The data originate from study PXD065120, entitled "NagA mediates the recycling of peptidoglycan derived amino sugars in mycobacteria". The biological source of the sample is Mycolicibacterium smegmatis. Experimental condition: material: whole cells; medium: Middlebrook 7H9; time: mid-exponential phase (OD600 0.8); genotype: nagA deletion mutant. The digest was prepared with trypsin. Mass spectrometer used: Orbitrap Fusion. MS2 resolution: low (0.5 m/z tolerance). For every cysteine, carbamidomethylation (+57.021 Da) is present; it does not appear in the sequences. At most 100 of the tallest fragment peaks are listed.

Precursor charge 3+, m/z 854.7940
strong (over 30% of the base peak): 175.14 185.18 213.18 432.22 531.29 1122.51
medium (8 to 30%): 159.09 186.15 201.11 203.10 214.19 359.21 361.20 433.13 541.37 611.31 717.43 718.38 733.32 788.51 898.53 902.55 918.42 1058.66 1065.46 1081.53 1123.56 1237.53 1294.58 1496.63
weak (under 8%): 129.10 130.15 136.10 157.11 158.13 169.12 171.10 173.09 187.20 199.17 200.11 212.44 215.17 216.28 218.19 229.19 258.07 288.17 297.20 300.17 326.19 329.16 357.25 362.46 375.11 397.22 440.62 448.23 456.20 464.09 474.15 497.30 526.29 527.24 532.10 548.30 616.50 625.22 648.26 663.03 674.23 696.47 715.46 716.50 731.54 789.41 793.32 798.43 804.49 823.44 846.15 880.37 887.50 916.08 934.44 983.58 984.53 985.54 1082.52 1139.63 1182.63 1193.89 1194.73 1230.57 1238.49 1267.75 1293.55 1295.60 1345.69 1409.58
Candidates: {"RGAIVNISSIGAQITPPGSGYYAAAK": 0.99}
Modified residues: none | Elemental formula: C114H184N32O35 | Calculated monoisotopic mass: 2561.3602 Da | Error: -0.0 ppm | Matched intensity: 16% | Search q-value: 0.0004 | Protein match: Short chain dehydrogenase (MSMEG_2026, A0QU00) | Species: Mycolicibacterium smegmatis | Order not fixed by the main ion series: R1-V5, I7-S9, I10-Q13, G18-A24, A25-K26
Annotation: imm Y (136.10), y_2-NH3 (201.11), y_2 (218.19), b_5 (497.30), y_11++ (541.37), b_6 (611.31), y_9 (887.50), b_9 (898.53), y_10 (984.53), y_10 isotope (985.54), y_11 (1081.53), y_11 isotope (1082.52), b_12-NH3 (1122.51), b_12-NH3 isotope (1123.56), y_12 (1182.63), b_13 (1267.75)